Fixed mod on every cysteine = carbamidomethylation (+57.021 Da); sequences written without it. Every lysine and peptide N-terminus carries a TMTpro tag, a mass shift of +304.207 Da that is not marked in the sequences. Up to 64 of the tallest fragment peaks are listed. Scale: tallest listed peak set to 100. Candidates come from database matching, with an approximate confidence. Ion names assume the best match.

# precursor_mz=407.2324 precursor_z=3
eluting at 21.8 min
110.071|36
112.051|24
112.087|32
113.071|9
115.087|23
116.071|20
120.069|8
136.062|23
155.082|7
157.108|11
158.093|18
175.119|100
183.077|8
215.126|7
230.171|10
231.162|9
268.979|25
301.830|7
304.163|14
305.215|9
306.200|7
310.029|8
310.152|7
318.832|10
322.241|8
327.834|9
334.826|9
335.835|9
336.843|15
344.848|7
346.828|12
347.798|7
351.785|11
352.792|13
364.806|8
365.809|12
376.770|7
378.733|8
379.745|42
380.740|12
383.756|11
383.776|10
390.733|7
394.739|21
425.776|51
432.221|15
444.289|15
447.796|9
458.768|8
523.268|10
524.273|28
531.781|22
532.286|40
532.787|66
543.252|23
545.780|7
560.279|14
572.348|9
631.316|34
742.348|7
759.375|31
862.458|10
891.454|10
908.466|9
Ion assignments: y1 +R 175.119, y2 +E 304.163, y3 +Q 432.221, y4 +Q 560.279, y5 +A 631.316, y6 +Q 759.375, b1++ +R 231.162, b4++ +QAQ 394.739, b5++ +Q 458.768, y1-H2O 157.108, y1-NH3 158.093, y4-NH3 543.252, y6-NH3 742.348, b2-NH3 572.348, R-NH3 immonium 112.087, whole tag 305.215
Best hit: RQAQQER
Confidence: 99%
Mods: only the fixed ones; Chemical formula: C43[13C]7H87N17[15N]2O16; Theoretical neutral mass: 1218.6754 Da; Mass error: -0.0 ppm; Cleavages seen: 6 of 6; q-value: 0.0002; Protein: Myosin-9 (MYH9, P35579); Taxon: Homo sapiens

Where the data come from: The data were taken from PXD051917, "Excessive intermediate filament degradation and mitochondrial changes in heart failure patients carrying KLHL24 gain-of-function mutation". The sample was sourced from Homo sapiens. The proteins underwent trypsin digestion. Note that the data were acquired on Orbitrap Exploris 480 with HCD fragmentation.